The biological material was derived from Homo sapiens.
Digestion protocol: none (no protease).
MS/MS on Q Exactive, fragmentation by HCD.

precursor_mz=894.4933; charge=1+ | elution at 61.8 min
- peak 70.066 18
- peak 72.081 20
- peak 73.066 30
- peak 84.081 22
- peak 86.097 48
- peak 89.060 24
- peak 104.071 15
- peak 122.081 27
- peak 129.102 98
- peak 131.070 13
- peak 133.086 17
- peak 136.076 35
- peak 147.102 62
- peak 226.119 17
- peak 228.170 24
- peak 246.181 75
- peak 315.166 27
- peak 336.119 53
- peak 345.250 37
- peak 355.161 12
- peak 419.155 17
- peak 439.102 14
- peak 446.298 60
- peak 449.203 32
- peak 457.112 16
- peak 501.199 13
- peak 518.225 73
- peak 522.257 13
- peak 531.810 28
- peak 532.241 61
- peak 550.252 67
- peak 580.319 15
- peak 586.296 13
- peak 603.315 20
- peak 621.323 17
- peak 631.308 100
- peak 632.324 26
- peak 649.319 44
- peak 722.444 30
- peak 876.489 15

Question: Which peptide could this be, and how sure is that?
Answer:
* GDYITVKV (0.99)

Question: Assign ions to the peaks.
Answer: 246.181 is y(2)+; 345.250 is y(3)+; 446.298 is y(4)+; 722.444 is y(6)+; 336.119 is b(3)+; 449.203 is b(4)+; 550.252 is b(5)+; 649.319 is b(6)+; 228.170 is y(2)-H2O+; 532.241 is b(5)-H2O+; 631.308 is b(6)-H2O+; 522.257 is a(5)+; 621.323 is a(6)+; 876.489 is precursor-H2O+; 72.081 is Imm-V; 84.081 is Imm-K-NH3; 86.097 is Imm-L/I; 136.076 is Imm-Y

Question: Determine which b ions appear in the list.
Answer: b3, b4, b5 and b6.

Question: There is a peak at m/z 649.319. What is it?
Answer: m/z 649.319 is due to b(6)+, that is, the first 6 residues (GDYITV), charge 1+.

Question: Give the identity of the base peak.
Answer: The peak at m/z 631.308 is b(6)-H2O+: the first 6 residues (GDYITV), charge 1+ after loss of water.

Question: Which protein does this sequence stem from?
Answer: M-phase phosphoprotein 8 (MPHOSPH8, Q99549), residues 577 to 584.